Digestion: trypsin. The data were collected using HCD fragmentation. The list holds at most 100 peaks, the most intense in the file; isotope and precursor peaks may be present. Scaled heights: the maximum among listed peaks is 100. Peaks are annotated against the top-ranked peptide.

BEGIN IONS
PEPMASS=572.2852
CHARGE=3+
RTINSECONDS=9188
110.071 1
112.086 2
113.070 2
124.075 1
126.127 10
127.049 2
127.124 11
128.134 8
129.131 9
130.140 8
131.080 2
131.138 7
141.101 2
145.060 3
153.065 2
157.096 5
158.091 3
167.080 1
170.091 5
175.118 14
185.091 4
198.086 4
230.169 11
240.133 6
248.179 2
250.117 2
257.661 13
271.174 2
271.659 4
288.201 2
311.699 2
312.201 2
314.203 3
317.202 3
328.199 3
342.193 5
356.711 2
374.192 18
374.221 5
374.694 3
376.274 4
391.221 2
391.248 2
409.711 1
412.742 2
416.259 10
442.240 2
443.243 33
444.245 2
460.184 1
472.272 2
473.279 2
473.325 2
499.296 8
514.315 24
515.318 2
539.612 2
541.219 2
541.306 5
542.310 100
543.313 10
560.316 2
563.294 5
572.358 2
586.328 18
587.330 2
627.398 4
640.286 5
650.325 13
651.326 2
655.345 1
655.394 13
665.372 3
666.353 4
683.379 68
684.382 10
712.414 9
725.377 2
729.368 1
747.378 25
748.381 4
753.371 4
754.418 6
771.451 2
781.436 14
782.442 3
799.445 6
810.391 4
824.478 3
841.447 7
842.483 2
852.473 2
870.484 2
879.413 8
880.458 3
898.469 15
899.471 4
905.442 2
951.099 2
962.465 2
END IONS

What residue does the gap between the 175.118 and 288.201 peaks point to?
Gap: 113.083 | Match: leucine or isoleucine (L/I) | Residue mass: 113.084

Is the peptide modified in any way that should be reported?
Yes; a TMT 6/10/11-plex tag on the N-terminus, phosphorylation on S3 and oxidation on M11.

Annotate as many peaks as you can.
112.086 → imm(R-NH3)
126.127 → tag reporter
127.049 → int(GS-H2O)
127.124 → tag reporter
128.134 → tag reporter
129.131 → tag reporter
130.140 → tag reporter
131.138 → tag reporter
145.060 → int(GS)
157.096 → int(PS-CO)
158.091 → y1-NH3+
167.080 → int(PS-H2O)
175.118 → y1+
185.091 → int(PS)
230.169 → whole tag
271.174 → y2-NH3+
288.201 → y2+
317.202 → b1+
342.193 → y7-CH4SO++
374.192 → y7++
374.221 → b2+
374.694 → y7++ M+1
409.711 → y8++
416.259 → y4+
443.243 → b3-H3PO4+
444.245 → b3-H3PO4+ M+1
460.184 → int(PSM(+15.99)GA)
499.296 → y5-CH4SO+
541.219 → b3+
542.310 → b4-H3PO4+
543.313 → b4-H3PO4+ M+1
563.294 → y5+
586.328 → y6-CH4SO+
587.330 → y6-CH4SO+ M+1
640.286 → b4+
650.325 → y6+
651.326 → y6+ M+1
655.394 → b5-H3PO4+
683.379 → y7-CH4SO+
684.382 → y7-CH4SO+ M+1
712.414 → b6-H3PO4+
725.377 → a5+
729.368 → y7-H2O+
747.378 → y7+
748.381 → y7+ M+1
753.371 → b5+
754.418 → y8-CH4SO+
799.445 → b7-H3PO4+
810.391 → b6+
841.447 → y9-CH4SO+
870.484 → b8-H3PO4+
879.413 → b7-H2O+
898.469 → y10-CH4SO+
899.471 → y10-CH4SO+ M+1
905.442 → y9+
962.465 → y10+

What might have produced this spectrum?
(+229.16)-SGS(+79.97)VLGSAPSM(+15.99)GALR
P(correct): 99%

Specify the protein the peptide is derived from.
EF-hand domain-containing protein (CHLRE_09g399215v5, A0A2K3DEV8), residues 929 to 943.

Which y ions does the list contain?
y1, y2, y4, y5, y6, y7, y8, y9 and y10.